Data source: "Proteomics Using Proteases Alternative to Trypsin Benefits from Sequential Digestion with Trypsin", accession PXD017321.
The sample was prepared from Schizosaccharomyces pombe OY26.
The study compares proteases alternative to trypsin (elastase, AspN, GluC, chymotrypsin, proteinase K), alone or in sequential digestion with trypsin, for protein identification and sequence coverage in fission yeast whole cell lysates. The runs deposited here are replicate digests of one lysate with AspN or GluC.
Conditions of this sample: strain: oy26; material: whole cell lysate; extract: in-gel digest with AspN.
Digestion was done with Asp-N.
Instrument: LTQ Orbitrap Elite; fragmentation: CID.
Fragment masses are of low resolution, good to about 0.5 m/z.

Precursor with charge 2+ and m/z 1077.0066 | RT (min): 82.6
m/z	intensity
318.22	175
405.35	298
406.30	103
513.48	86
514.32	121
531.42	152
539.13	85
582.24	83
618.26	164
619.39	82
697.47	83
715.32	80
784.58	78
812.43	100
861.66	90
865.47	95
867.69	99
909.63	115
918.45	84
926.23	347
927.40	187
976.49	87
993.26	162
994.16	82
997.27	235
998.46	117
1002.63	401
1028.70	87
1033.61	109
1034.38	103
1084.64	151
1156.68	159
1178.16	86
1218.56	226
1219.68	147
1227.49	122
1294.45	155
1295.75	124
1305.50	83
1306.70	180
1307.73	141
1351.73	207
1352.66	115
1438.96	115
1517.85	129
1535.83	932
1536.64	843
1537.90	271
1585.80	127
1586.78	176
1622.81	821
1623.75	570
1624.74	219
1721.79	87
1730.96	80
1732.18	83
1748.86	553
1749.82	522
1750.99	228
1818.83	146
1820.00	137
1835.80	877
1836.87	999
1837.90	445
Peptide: DSTQVSPSGPISAKETYSPAM
Estimated probability: 0.99
Calculated monoisotopic mass: 2151.9994 Da
Bonds covered: 13 of 20
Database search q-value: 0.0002
Organism: Schizosaccharomyces pombe
Order not shown by the fragments: D1-Q4, P10-I11, K14-T16, P19-A20
Peaks accounted for: 318.22 y3 | 405.35 y4 | 406.30 y4 13C | 514.32 b5-NH3 | 531.42 b5 | 618.26 b6 | 619.39 b6 13C | 697.47 b7-H2O | 715.32 b7 | 861.66 y17(2+) | 918.45 b18(2+) | 926.23 y8 | 927.40 y8 13C | 997.27 y9 | 998.46 y9 13C | 1002.63 b20(2+) | 1084.64 y10 | 1156.68 b12 | 1227.49 b13 | 1294.45 y12 | 1351.73 y13 | 1352.66 y13 13C | 1438.96 y14 | 1517.85 y15-H2O | 1535.83 y15 | 1536.64 y15 13C | 1585.80 b16 | 1622.81 y16 | 1623.75 y16 13C | 1721.79 y17 | 1730.96 b17-H2O | 1748.86 b17 | 1749.82 b17 13C | 1818.83 b18-NH3 | 1820.00 b18-NH3 13C | 1835.80 b18 | 1836.87 b18 13C